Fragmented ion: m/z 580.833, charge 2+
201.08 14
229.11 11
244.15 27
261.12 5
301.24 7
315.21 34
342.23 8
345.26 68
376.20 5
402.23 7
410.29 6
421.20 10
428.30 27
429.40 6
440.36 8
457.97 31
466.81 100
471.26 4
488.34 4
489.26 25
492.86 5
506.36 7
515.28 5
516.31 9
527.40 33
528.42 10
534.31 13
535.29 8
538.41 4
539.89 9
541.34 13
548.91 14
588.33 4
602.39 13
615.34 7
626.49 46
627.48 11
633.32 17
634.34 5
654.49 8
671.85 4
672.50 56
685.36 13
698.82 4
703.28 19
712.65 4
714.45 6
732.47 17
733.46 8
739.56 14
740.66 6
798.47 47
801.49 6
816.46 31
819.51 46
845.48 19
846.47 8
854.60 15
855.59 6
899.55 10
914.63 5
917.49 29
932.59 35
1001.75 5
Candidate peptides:
1. DILM(ox)ITLTPK (secure, 99%)
Formula: C52H93N11O16S; Intensity explained: 57%; Backbone bonds with an ion: 7 of 9; Protein: Ig gamma-2C chain C region (P20762); Position in protein: 131-140; Taxon: Rattus norvegicus; Order not fixed by the main ion series: D1-I2, P9-K10
Fragment assignments:
y8++: 466.81
y3: 345.26
y6: 672.50
b7-H2O: 798.47
y7: 819.51
y8: 932.59
b7: 816.46
b8: 917.49
y2: 244.15
b4: 489.26
b6: 703.28
a2: 201.08
y5-H2O: 541.34
b6-H2O: 685.36
b5: 602.39
b2: 229.11
b8-H2O: 899.55
y4-H2O: 440.36
b3: 342.23
y6-H2O: 654.49
y7-H2O: 801.49
y7++: 410.29
y8-H2O: 914.63
b4-H2O: 471.26

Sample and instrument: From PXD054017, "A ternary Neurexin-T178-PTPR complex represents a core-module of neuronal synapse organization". Organisms in this study: Mus musculus and Rattus norvegicus. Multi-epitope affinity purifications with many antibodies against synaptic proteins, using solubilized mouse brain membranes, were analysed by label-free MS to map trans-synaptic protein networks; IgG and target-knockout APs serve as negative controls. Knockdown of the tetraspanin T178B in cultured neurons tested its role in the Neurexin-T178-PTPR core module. Brain or neuron membrane fractions solubilized in CL-91, affinity-purified, run briefly on SDS-PAGE, lanes cut in two sections, in-gel trypsin digest; nanoLC C18, acetic acid/acetonitrile gradient, Orbitrap Elite (CID top10) or Q Exactive HF-X (HCD top25), positive mode. The sample: material: brain membrane fraction; treatment: affinity purification with anti-NLGN3; method: Orbitrap Elite, CID top10. Digestion protease: trypsin. Ions fragmented via CID. The fragment scans are low resolution (about ±0.5 m/z).